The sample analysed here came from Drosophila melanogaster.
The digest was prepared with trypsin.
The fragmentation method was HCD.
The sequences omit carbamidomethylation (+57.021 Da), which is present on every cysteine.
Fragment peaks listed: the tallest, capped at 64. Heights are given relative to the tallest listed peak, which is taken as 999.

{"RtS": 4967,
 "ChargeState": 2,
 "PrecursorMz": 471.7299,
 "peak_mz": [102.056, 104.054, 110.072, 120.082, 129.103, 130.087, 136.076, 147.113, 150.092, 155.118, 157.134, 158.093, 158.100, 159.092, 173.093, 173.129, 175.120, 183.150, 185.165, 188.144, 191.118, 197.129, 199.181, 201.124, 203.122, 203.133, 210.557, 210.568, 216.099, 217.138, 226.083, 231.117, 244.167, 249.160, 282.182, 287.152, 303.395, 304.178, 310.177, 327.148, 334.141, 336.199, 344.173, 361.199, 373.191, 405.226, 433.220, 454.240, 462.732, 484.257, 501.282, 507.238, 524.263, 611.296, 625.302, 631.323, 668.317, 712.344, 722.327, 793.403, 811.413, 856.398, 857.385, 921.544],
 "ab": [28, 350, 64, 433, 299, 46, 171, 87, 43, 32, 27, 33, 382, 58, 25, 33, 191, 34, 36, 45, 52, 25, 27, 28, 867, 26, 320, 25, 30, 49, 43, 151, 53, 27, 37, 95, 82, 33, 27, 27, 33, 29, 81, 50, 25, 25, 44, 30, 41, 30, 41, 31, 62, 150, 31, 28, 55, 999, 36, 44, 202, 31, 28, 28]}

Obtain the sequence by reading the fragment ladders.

The precursor at m/z 471.7299, charge 2+, has a neutral mass of 941.445 Da.

y ladder (C-terminus first), start = water + proton (19.018):
y1 175.120: +156.102 = R
y2 361.199: +186.079 = W
y3 524.263: +163.064 = Y
y4 611.296: +87.033 = S
y5 712.344: +101.048 = T
y6 811.413: +99.069 = V
The last y ion falls 131.04 short of MH+, which corresponds to M

MVTSYWR matches; calculated mass 941.443 Da.

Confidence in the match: confident, 99%
Labelled peaks: y5 712.344, a2 203.122, imm. M 104.054, y6 811.413, y1 175.120, imm. Y 136.076, b2 231.117, y4 611.296, y2-NH3 344.173, y3 524.263, imm. W 159.092, y2 361.199, y6-H2O 793.403, y1-NH3 158.093, internal VT-CO 173.129, y3-NH3 507.238, internal VT 201.124